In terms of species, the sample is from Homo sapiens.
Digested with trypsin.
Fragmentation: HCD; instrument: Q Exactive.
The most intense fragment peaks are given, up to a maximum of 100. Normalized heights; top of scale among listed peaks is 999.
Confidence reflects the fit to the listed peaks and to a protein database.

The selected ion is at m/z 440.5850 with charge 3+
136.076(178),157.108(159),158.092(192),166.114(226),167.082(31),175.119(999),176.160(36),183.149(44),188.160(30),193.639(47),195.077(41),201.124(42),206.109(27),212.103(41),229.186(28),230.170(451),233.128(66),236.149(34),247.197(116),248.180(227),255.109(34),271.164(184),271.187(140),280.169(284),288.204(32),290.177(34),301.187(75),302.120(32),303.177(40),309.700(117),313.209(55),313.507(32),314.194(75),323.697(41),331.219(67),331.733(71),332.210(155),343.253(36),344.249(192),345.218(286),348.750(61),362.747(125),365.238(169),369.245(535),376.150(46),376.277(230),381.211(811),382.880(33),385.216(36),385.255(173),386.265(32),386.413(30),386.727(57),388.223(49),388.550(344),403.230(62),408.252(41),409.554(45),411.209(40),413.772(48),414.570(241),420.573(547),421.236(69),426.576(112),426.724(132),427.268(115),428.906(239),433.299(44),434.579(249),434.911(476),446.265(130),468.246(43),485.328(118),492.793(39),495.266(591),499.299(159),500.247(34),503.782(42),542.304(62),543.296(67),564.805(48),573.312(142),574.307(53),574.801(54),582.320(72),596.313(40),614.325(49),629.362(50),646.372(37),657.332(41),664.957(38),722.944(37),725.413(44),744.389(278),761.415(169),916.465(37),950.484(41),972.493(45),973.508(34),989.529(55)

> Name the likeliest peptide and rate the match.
{"[TMT6plex]-RPYDLDRR": "90%"}

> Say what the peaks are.
mz,ion
175.119,y1+
331.219,y2+
166.114,y2++
280.169,y4++
193.639,b1++
323.697,b3++
761.415,b4+
381.211,b4++
989.529,b6+
495.266,b6++
573.312,b7++
157.108,y1-H2O+
158.092,y1-NH3+
313.209,y2-H2O+
314.194,y2-NH3+
542.304,y4-NH3+
271.164,y4-H2O++
657.332,y5-NH3+
916.465,y7-H2O+
629.362,b3-NH3+
744.389,b4-NH3+
972.493,b6-NH3+
564.805,b7-NH3++
434.579,prec-H2O+++
434.911,prec-NH3+++
376.150,int PYD
385.216,int LDR
500.247,int DLDR
136.076,Imm-Y
230.170,intact tag

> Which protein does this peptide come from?
Scaffold attachment factor B1 (SAFB, Q15424), residues 712 to 719; number of other genes with the same peptide: 1.

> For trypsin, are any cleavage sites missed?
Missed cleavages: 1; C-terminal to R7.

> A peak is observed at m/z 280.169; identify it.
m/z 280.169 corresponds to y4++, i.e. the last 4 residues (LDRR), charge 2+.